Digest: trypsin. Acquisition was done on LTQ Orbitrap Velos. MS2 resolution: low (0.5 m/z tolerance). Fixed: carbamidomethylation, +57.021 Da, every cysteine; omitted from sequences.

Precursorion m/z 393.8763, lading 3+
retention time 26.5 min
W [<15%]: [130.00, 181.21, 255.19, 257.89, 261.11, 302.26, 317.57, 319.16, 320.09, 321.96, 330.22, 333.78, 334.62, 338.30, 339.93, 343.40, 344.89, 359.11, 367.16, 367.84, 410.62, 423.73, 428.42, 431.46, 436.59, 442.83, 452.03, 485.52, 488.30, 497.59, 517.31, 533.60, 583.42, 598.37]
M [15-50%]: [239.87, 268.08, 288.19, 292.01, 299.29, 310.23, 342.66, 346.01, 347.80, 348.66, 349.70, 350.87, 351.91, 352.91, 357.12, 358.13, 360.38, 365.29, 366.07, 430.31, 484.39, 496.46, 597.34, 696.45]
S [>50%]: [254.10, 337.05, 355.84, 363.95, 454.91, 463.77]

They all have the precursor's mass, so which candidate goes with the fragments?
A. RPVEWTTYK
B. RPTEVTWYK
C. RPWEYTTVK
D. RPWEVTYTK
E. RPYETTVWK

The answer is B.

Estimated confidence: 95%
Assignments: 310.23 = y2 +YK; 496.46 = y3 +W; 597.34 = y4 +T; 299.29 = y4^2; 696.45 = y5 +V; 348.66 = y5^2; 463.77 = y7^2 +TE; 254.10 = b2 +RP; 484.39 = b4 +TE; 583.42 = b5 +V; 342.66 = b6^2 +T; 517.31 = b8^2 +WY; 485.52 = b4+i; 497.59 = y3+i; 598.37 = y4+i